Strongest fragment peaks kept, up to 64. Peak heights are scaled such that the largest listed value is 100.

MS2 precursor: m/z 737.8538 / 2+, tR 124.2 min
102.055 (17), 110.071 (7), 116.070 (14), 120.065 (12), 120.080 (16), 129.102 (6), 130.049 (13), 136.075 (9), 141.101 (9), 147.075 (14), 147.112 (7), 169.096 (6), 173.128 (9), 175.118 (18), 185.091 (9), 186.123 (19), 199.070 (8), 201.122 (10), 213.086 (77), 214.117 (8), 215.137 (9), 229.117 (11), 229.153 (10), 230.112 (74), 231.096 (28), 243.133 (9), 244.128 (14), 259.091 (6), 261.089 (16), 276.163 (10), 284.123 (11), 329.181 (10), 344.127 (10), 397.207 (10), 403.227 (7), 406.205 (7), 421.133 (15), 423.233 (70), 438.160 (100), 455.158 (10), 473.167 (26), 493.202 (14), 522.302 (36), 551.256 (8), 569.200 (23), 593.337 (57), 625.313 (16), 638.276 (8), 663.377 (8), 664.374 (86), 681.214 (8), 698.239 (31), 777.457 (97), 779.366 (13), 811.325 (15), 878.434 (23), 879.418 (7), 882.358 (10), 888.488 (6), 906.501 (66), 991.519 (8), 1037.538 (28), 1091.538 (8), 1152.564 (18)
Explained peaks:
  175.118 y1
  276.163 y2
  423.233 y3
  522.302 y4
  593.337 y5
  664.374 y6
  777.457 y7
  906.501 y8
  1037.538 y9
  1152.564 y10
  625.313 y11^2
  438.160 b4
  569.200 b5
  698.239 b6
  811.325 b7
  882.358 b8
  406.205 y3-NH3
  888.488 y8-H2O
  421.133 b4-NH3
  681.214 b6-NH3
  185.091 int. PD-CO
  213.086 int. PD
  215.137 int. EL-CO
  243.133 int. EL
  261.089 int. ME
  344.127 int. PDM
  473.167 int. PDME
  102.055 E immonium
  120.080 F immonium
Candidates:
#1 [-17.0265]-QNPDMELAAVFTR, probability 99%
Modifications: cyclisation to pyroglutamate on the N-terminus; Molecular formula: C64H99N17O21S; Mass error: +0.6 ppm; Bonds covered: 11 of 12; Protein match: Meso-diaminopimelate D-dehydrogenase (GXM18_22915, A0ABX6JD17); Neutral mass: 1473.693 Da; Residues the ladder does not order: Q1-N2

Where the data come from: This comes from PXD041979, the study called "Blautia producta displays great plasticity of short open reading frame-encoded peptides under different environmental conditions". Biological source: Blautia producta ATCC 27340 = DSM 2950. Sample details: strain: DSM 2950; genome: CP039126; material: cells; time: exponential phase; medium: YCFA; extract: low-molecular-weight fraction, basic depletion (ACN/TEAB). Proteolytic enzyme: trypsin. Fragmentation used: HCD.